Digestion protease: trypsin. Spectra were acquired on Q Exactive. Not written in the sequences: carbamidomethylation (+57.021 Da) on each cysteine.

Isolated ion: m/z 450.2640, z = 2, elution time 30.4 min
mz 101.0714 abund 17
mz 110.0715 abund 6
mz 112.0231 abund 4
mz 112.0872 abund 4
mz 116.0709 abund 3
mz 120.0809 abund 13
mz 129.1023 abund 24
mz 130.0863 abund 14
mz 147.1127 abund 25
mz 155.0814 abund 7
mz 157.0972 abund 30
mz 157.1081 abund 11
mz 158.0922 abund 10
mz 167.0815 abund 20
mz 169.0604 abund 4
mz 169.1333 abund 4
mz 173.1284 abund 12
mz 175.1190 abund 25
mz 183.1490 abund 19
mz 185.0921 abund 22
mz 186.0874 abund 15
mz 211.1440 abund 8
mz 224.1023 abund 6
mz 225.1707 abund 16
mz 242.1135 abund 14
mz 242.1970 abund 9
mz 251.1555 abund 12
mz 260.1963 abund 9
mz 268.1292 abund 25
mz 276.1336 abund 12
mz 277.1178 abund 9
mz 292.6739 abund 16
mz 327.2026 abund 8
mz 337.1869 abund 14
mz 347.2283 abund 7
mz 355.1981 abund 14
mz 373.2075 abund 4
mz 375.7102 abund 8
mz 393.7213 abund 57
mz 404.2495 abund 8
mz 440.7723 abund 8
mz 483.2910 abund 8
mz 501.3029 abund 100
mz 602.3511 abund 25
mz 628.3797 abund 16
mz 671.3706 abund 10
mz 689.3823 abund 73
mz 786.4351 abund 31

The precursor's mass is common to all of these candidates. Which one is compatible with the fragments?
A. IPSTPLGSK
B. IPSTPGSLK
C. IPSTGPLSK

Pick B, IPSTPGSLK. Compare the matched b and y ions: 9 for A, 11 for B and 9 for C.

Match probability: 99%
Matched peaks: 501.3029 is y5 | 689.3823 is y7 | 393.7213 is y8^2 | 786.4351 is y8 | 157.0972 is internal-PS-CO | 602.3511 is y6 | 147.1127 is y1 | 129.1023 is y1-H2O | 185.0921 is internal-PS | 167.0815 is internal-PS-H2O | 183.1490 is a2 | 292.6739 is y6-H2O^2 | 130.0863 is y1-NH3 | 355.1981 is internal-PGSL | 242.1135 is internal-PGS | 251.1555 is y5^2 | 671.3706 is y7-H2O | 260.1963 is y2 | 404.2495 is y4 | 211.1440 is b2 | 483.2910 is y5-H2O | 347.2283 is y3 | 155.0814 is internal-PG | 224.1023 is internal-PGS-H2O